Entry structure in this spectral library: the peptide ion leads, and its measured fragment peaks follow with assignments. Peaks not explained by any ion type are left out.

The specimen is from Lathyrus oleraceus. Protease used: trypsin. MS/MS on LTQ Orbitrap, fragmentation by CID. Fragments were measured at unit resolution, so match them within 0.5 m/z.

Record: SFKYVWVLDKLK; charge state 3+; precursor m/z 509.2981
260.26(6) <y2>
308.71(14) <y5 2+>
358.35(12) <y6 2+>
370.26(6) <y3-H2O>
388.33(18) <y3>
406.40(27) <b6 2+>
451.46(8) <y7 2+>
455.94(30) <b7 2+>
485.29(16) <y4-H2O>
569.68(6) <b9 2+>
598.41(11) <y5-H2O>
616.43(100) <y5>
617.45(25) <y5 13C>
625.31(23) <b5>
626.34(9) <b5 13C>
690.61(18) <b11 2+>
715.45(26) <y6>
716.50(10) <y6 13C>
811.39(45) <b6>
812.36(20) <b6 13C>
910.42(22) <b7>
911.42(11) <b7 13C>
Confidence: high, 99%